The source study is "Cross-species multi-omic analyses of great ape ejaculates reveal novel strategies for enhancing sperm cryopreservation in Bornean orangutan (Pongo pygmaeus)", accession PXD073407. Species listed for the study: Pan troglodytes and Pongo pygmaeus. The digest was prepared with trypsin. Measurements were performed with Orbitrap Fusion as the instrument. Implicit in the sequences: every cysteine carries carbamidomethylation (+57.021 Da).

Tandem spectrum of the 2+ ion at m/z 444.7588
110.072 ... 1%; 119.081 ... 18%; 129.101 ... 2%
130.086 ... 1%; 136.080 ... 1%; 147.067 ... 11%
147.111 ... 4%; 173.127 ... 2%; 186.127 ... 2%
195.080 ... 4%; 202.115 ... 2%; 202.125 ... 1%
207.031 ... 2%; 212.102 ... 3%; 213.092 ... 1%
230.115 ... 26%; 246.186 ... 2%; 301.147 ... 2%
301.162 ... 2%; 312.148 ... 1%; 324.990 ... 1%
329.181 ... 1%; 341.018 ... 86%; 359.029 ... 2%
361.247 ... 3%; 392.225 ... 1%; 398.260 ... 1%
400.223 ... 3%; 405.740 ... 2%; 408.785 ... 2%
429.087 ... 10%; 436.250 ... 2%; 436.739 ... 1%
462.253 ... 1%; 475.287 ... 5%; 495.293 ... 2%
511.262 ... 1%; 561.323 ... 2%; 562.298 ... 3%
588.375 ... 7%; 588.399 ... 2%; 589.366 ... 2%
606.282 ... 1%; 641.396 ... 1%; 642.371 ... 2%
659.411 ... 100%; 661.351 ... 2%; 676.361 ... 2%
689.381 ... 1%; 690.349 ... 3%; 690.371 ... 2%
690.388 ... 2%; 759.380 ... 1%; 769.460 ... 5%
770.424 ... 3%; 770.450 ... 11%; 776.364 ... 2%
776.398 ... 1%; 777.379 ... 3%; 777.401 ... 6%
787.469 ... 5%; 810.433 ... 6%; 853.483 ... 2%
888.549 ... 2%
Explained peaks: 147.11 is y1, 361.25 is y3, 475.29 is y4, 588.38 is y5, 659.41 is y6, 787.47 is y7, 230.12 is b2, 301.15 is b3, 130.09 is y1-NH3, 641.40 is y6-H2O, 642.37 is y6-NH3, 769.46 is y7-H2O, 770.45 is y7-NH3, 212.10 is b2-H2O, 202.12 is a2, 436.25 is precursor-NH3^2+, 329.18 is int(LNT), 400.22 is int(ALNT)
Suggested sequence: TQALNTLK (secure)
Modifications: none
Formula: C38H69N11O13
Calculated mass: 887.5076 Da
Explained intensity: 47%
Bonds covered: 6 of 7
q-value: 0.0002
Observed mass: 887.503 Da
Order not fixed by the main ion series: T6-L7